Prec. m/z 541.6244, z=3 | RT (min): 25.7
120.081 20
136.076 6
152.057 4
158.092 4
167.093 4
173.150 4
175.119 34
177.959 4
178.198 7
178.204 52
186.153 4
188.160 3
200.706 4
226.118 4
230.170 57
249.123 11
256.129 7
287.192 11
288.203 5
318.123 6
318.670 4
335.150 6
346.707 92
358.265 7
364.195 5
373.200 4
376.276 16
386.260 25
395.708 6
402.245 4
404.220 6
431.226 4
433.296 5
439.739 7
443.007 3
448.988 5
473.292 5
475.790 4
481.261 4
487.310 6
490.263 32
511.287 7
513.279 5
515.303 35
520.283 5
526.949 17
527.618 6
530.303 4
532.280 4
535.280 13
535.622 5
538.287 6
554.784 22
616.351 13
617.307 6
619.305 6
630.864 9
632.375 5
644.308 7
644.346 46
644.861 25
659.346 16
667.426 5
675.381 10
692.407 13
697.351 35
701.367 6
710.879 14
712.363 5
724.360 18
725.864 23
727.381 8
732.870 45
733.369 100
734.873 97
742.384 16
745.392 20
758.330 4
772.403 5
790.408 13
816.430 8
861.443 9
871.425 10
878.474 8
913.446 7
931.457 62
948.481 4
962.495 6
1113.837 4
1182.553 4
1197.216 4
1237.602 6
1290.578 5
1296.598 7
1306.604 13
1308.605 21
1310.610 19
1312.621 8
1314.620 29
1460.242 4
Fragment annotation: {"y3 2+": 346.707, "b7": 931.457, "intact tag": 230.170, "b4": 644.346, "b3": 515.303, "y1": 175.119, "y6 2+": 490.263, "b2": 386.260, "b8 2+": 644.861, "y7 2+": 554.784, "b5": 745.392, "y3": 692.407, "y4-NH3": 790.408, "a4": 616.351, "b1": 287.192, "y3-NH3": 675.381, "y5-NH3": 861.443, "b6": 816.430, "b5-H2O": 727.381, "y5": 878.474, "b7-H2O": 913.446, "a2": 358.265, "y5 2+": 439.739, "y4-NH3 2+": 395.708, "y2-NH3": 318.123, "y8": 1237.602, "y6-NH3": 962.495, "y4 2+": 404.220, "y8 2+": 619.305, "a3": 487.310, "y2": 335.150, "prec-H2O 3+": 535.622, "y1-NH3": 158.092, "y5-NH3 2+": 431.226, "y6-H2O 2+": 481.261}
Best candidate: [+229.1629]-GVEETADK[+229.1629]C[+57.0215]R
Estimated confidence: 0.99
Modifications: a TMT 6/10/11-plex tag on the N-terminus, a TMT 6/10/11-plex tag on K8 and carbamidomethylation on C9
Elemental formula: C61[13C]8H117N17[15N]2O23S
Error: +0.9 ppm
Explained intensity: 44%
Bonds covered: 9 of 9
From protein: 17-beta-hydroxysteroid dehydrogenase 13 (Hsd17b13, Q8VCR2)
Protein positions: 72-81
Protein's organism: Mus musculus
Precursor neutral mass: 1621.851 Da

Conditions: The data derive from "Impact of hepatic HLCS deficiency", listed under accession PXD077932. The sample was prepared from Mus musculus. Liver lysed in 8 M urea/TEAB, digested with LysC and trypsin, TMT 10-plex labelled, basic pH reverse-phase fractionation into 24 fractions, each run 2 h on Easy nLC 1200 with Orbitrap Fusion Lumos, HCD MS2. Digestion was done with trypsin. Fragmentation was carried out by HCD, with Orbitrap Fusion Lumos as the instrument.